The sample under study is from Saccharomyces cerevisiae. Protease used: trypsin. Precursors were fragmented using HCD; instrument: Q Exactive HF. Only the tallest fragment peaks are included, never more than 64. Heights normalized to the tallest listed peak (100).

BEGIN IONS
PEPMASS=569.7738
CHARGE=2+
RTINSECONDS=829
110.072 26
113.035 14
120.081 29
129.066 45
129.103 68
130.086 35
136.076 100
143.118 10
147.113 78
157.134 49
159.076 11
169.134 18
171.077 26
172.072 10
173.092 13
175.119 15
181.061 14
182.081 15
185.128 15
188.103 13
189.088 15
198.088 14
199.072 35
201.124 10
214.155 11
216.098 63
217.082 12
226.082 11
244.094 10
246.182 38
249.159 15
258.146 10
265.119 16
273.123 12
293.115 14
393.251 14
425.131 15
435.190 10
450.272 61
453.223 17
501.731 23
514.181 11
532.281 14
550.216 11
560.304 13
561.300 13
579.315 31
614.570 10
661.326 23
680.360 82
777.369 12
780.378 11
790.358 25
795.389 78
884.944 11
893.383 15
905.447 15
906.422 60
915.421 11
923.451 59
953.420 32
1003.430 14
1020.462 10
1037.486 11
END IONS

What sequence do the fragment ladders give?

With a charge of 2+, the precursor at m/z 569.7738 amounts to 1137.533 Da as a neutral molecule.

The y-ion series, read from the C-terminus, with a start of 19.018 (water plus a proton):
y1 147.113: +128.095 = K
y2 246.182: +99.069 = V
y3 393.251: +147.069 = F
y4 450.272: +57.021 = G
y5 579.315: +129.043 = E
y6 680.360: +101.045 = T
y7 795.389: +115.029 = D
y8 923.451: +128.062 = Q
y9 1037.486: +114.035 = N
Difference between MH+ and the last y ion: 101.05 = T

Match = TNQDTEGFVK, mass (calc.) = 1137.530 Da.

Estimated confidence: 99%
Matched peaks:
| m/z | ion |
|---|---|
| 120.081 | immonium F |
| 129.103 | y1-H2O |
| 130.086 | y1-NH3 |
| 147.113 | y1 |
| 188.103 | a2 |
| 189.088 | int DT-CO |
| 198.088 | b2-H2O |
| 199.072 | b2-NH3 |
| 216.098 | b2 |
| 217.082 | int DT |
| 244.094 | int QD |
| 246.182 | y2 |
| 393.251 | y3 |
| 435.190 | int TEGF |
| 450.272 | y4 |
| 453.223 | y8-H2O++ |
| 561.300 | y5-H2O |
| 579.315 | y5 |
| 680.360 | y6 |
| 795.389 | y7 |
| 906.422 | y8-NH3 |
| 923.451 | y8 |
| 1020.462 | y9-NH3 |
| 1037.486 | y9 |